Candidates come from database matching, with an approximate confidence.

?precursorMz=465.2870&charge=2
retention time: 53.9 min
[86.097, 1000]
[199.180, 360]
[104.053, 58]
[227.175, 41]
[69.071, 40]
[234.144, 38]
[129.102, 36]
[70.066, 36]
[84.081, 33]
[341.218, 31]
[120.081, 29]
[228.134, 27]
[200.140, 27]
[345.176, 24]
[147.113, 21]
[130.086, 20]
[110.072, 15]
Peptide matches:
* IINLLESK (80%)
* IINIELSK (15%)
Peak labels (top candidate): 84.081 [immonium K-17]; 86.097 [immonium L/I]; 129.102 [y1-18]; 130.086 [y1-17]; 147.113 [y1]; 199.180 [a2]; 200.140 [internal IN-28]; 227.175 [b2]; 228.134 [internal IN]; 234.144 [y2]; 341.218 [b3]; 345.176 [y3-18]

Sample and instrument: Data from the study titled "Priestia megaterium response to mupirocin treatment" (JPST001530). This sample is of Priestia megaterium NBRC 15308 = ATCC 14581 origin. The sample: strain: NBRC 15308 (ATCC 14581). Proteins were cut into peptides with trypsin. The experiment used Q Exactive as its mass spectrometer.